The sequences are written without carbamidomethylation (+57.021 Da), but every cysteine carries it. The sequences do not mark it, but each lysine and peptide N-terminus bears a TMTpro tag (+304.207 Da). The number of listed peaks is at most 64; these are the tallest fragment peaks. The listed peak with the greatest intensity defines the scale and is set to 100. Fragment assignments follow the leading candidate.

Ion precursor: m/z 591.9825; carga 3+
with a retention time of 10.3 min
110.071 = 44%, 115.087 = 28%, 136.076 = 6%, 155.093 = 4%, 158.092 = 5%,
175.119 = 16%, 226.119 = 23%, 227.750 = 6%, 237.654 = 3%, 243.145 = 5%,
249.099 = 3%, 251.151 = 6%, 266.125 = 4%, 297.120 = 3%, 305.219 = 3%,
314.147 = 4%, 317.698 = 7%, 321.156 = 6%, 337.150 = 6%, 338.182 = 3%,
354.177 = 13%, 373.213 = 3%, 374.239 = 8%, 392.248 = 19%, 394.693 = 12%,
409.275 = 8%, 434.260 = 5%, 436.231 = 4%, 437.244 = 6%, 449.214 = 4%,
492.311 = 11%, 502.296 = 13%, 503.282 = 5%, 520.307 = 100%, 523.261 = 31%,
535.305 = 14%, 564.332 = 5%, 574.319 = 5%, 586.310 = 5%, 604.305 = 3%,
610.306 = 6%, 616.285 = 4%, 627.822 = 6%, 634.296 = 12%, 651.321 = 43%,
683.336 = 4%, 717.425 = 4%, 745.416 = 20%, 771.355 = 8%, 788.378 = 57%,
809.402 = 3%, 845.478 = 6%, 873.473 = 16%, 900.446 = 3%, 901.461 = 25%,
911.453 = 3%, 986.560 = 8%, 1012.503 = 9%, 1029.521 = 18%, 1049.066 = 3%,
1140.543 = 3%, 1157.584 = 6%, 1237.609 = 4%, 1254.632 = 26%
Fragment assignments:
immonium H: 110.07
immonium Y: 136.08
y1-NH3: 158.09
y1: 175.12
internal QP: 226.12
internal LH: 251.15
internal HQ: 266.13
internal QGQ: 314.15
y2-NH3: 321.16
y2: 338.18
internal QPQ: 354.18
b1: 392.25
y6^2+: 394.69
internal LHQG: 436.23
y3-NH3: 449.21
a2: 492.31
b2-H2O: 502.30
b2-NH3: 503.28
b2: 520.31
y4: 523.26
p-NH3^3+: 586.31
y10^2+: 627.82
y5-NH3: 634.30
y5: 651.32
y11-NH3^2+: 683.34
a4: 717.43
b4: 745.42
y6-NH3: 771.36
y6: 788.38
a5: 845.48
b5: 873.47
y7: 901.46
b6: 986.56
y8-NH3: 1012.50
y8: 1029.52
y9-NH3: 1140.54
y9: 1157.58
y10-NH3: 1237.61
y10: 1254.63
Sequence: SQPQQLHQGQYR (confidence 0.99)
Modified residues: only the fixed ones; Formula: C70[13C]7H121N23[15N]2O23; Calculated monoisotopic mass: 1772.9243 Da; Precursor error: +0.8 ppm; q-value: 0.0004; From protein: Tudor domain-containing protein 3 (TDRD3, Q9H7E2); Species: Homo sapiens; Neutral mass: 1772.926 Da

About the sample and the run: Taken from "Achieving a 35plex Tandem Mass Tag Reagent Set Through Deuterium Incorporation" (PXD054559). Sample source (organism): Homo sapiens. Experimental condition: material: cells. Cleaved with trypsin. The fragmentation method was HCD.